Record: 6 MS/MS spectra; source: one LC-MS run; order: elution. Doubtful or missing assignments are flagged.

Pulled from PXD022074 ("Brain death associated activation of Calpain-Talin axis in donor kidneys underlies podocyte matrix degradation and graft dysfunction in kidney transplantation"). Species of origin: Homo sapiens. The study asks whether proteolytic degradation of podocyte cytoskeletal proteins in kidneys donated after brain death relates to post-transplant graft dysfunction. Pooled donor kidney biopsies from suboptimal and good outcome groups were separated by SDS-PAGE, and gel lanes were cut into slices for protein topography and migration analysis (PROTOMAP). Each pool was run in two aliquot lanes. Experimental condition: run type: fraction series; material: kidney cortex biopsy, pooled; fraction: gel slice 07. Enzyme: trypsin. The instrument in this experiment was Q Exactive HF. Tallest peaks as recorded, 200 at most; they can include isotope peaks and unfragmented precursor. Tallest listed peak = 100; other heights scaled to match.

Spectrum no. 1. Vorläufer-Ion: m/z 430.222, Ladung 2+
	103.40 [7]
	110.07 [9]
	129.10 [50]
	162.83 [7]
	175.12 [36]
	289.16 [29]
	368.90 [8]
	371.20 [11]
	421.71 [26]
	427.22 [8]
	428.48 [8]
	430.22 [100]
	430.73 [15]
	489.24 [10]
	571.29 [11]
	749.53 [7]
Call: KGEQQNR
Confidence: 0.35
Alternative assignments: RVDAENR (prob. 0.20)
Different peptides fit this precursor.
Measured neutral mass: 858.429 Da
Fragment matches for the first candidate: y1 175.12; y2 289.16; b5 571.29; p-NH3++ 421.71; p++ 430.22; p++ 13C 430.73

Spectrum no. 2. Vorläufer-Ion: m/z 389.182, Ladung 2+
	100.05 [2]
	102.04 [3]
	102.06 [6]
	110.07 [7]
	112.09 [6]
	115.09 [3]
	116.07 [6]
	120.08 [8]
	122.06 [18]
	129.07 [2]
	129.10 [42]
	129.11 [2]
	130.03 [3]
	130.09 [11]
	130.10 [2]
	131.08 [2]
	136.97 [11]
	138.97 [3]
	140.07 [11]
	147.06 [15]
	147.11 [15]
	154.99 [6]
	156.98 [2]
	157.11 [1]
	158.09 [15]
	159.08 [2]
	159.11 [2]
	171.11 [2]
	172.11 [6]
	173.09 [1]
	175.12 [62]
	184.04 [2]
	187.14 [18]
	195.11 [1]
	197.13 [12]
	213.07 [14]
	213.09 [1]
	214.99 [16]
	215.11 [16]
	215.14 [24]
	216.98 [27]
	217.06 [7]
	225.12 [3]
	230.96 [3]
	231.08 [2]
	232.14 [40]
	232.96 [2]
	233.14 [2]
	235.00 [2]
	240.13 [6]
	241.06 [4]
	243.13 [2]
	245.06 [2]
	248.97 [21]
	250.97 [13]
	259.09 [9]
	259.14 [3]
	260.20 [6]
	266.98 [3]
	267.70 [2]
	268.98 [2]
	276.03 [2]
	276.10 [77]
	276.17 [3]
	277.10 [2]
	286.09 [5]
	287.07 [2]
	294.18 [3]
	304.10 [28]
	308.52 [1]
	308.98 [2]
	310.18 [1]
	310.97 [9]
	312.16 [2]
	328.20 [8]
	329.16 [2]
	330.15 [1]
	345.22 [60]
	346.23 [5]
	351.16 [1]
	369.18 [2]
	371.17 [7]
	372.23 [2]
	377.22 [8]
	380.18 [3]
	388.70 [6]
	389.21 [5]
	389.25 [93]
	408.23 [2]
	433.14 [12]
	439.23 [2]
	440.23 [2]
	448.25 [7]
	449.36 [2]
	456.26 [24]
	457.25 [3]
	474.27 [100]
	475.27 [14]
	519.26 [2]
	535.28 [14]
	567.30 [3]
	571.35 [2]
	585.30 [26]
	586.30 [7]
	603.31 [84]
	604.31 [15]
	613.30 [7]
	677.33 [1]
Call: no peptide assigned
Measured neutral mass: 776.349 Da

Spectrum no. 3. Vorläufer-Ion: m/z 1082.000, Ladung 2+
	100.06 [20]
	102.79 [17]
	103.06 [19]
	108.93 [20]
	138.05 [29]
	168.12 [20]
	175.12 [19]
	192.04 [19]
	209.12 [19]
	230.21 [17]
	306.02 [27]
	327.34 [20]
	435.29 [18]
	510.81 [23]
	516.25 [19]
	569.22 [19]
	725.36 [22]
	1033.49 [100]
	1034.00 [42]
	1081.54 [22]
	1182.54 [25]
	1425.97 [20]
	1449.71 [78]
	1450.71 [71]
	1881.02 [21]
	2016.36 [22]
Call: not identified
Measured neutral mass: 2161.985 Da

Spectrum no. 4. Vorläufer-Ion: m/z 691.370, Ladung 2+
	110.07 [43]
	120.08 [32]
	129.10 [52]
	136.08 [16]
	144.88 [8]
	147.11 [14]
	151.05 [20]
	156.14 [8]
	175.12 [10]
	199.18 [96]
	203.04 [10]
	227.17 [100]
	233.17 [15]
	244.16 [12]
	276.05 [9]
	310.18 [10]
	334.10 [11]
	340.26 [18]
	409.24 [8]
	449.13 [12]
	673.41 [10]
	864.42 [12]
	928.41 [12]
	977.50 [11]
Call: no reliable match
Measured neutral mass: 1380.725 Da

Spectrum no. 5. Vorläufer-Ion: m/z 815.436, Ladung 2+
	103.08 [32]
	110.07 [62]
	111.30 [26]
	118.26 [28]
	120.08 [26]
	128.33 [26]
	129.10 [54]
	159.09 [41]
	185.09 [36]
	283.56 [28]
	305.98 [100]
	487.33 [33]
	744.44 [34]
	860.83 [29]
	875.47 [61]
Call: IDPSTLQMWANILK
Confidence: 0.60
Alternative assignments: none found
Measured neutral mass: 1628.857 Da
Fragment matches: y4 487.33; y6 744.44; y7 875.47; y1-H2O 129.10; immonium W 159.09

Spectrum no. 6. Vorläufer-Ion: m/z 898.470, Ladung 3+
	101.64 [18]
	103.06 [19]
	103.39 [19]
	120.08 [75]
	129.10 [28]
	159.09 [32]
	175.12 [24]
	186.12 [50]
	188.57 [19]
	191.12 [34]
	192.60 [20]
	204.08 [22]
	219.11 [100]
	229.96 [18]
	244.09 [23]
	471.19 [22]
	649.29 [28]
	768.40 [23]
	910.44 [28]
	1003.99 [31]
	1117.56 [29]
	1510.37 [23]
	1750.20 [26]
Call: no reliable match
Measured neutral mass: 2692.388 Da